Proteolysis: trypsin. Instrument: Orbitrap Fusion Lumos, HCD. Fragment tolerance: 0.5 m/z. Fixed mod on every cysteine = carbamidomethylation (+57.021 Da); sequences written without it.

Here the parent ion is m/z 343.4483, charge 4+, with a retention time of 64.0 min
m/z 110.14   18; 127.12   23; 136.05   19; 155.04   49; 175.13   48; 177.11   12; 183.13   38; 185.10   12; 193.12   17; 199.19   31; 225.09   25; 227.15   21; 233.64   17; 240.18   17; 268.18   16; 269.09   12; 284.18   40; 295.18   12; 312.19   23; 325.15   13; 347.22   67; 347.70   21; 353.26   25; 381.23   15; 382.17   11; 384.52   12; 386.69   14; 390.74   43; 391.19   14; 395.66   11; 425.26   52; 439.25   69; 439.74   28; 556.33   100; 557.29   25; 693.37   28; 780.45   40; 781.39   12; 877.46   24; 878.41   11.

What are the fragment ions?
y1 175.13, y2 312.19, y3 425.26, y4 556.33, y5 693.37, y5^2 347.22, y6 780.45, y6^2 390.74, y7 877.46, y7^2 439.25, b2 227.15, b3 284.18, b4 381.23, y2-17 295.18, a2 199.19, a4 353.26, H immonium 110.14, y4 isotope 557.29, y6 isotope 781.39, y7 isotope 878.41

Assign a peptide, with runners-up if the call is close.
ILGPIPSHMIHR [firm, 99%]

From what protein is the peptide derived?
Dual specificity protein kinase CLK3 (CLK3, P49761), residues 389 to 400.

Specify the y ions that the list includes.
y1, y2, y3, y4, y5, y6 and y7.

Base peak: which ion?
You are looking at y4 at m/z 556.33, which corresponds to the last 4 residues (MIHR), charge 1+.

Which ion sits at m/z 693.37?
m/z 693.37 = y5; the last 5 residues (HMIHR), charge 1+.